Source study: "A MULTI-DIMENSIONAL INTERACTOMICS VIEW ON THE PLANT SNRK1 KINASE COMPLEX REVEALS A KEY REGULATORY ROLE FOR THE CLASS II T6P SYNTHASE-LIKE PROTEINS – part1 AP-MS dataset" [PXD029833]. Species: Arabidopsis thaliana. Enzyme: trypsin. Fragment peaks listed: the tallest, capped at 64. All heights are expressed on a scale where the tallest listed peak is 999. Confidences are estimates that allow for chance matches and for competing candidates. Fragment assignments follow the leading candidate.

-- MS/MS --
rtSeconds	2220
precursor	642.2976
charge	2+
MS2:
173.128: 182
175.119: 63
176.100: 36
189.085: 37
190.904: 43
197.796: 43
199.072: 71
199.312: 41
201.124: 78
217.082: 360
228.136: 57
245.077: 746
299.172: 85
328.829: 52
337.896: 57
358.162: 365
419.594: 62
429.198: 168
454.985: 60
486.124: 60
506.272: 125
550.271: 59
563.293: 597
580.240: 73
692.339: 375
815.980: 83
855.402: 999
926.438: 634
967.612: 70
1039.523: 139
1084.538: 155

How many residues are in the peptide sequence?
Its length is 11 residues.

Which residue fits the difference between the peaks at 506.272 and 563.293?
For a gap of 57.021, the match is glycine (G), with residue mass 57.021.

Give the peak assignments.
{"y7": 855.402, "b2": 245.077, "y8": 926.438, "y5": 563.293, "y6": 692.339, "b3": 358.162, "a2": 217.082, "b4": 429.198, "y9": 1039.523, "y4": 506.272, "y1": 175.119}

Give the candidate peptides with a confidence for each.
DELAYEGPSFR (0.99)

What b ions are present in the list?
b2, b3 and b4.

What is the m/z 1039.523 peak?
At m/z 1039.523: y9, corresponding to the last 9 residues (LAYEGPSFR), charge 1+.

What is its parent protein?
AT5g05990/K18J17_19 (At5g05990, Q9FI87), residues 197 to 207 (not unique: other genes encoding it, 1).

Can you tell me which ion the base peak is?
m/z 855.402, ion y7, the last 7 residues (YEGPSFR), charge 1+.